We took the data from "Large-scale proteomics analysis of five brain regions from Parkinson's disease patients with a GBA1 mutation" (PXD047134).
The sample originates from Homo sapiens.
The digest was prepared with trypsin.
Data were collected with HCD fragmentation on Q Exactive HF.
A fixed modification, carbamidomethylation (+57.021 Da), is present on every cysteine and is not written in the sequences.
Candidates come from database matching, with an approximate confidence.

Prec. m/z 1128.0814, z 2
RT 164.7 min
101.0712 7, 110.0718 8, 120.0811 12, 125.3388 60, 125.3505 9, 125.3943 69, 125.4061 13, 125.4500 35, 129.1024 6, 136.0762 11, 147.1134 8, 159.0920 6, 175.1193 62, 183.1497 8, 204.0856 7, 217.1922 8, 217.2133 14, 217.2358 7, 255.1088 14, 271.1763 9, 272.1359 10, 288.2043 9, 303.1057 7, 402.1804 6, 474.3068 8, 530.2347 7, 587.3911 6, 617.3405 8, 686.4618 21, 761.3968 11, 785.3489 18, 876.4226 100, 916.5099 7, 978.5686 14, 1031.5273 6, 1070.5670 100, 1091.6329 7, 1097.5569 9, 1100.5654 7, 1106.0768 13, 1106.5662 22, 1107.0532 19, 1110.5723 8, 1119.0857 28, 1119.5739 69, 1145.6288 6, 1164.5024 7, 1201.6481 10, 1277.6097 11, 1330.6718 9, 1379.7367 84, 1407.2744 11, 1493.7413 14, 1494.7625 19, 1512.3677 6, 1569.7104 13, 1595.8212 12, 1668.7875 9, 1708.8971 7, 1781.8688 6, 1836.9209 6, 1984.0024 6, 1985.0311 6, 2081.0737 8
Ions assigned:
175.1193 y1
288.2043 y2
474.3068 y4
587.3911 y5
686.4618 y6
978.5686 y8
1091.6329 y9
1379.7367 y11
1494.7625 y12
1595.8212 y13
1708.8971 y14
1836.9209 y15
1984.0024 y16
1070.5670 y17++
272.1359 b2
761.3968 b6
876.4226 b7
1164.5024 b9
1277.6097 b10
1569.7104 b12
785.3489 b12++
1668.7875 b13
1781.8688 b14
2081.0737 b17
271.1763 y2-NH3
255.1088 b2-NH3
402.1804 b3-NH3
530.2347 b4-NH3
1119.0857 precursor-H2O++
1119.5739 precursor-NH3++
101.0712 Imm-Q
120.0811 Imm-F
136.0762 Imm-Y
Call: DRFQLTDCQIYEVLSVIR
How sure: secure, 99%
Next best: none found
Modified residues: only the fixed ones
Monoisotopic mass: 2254.1416 Da
Error: +2.9 ppm
Cleavages seen: 14 of 17
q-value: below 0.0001
Protein match: Dihydropyrimidinase-related protein 2 (DPYSL2, Q16555)
Residues: 172-189
Taxon: Homo sapiens
Neutral mass: 2254.148 Da
Residues the ladder does not order: C8-Q9, Y11-E12, S15-V16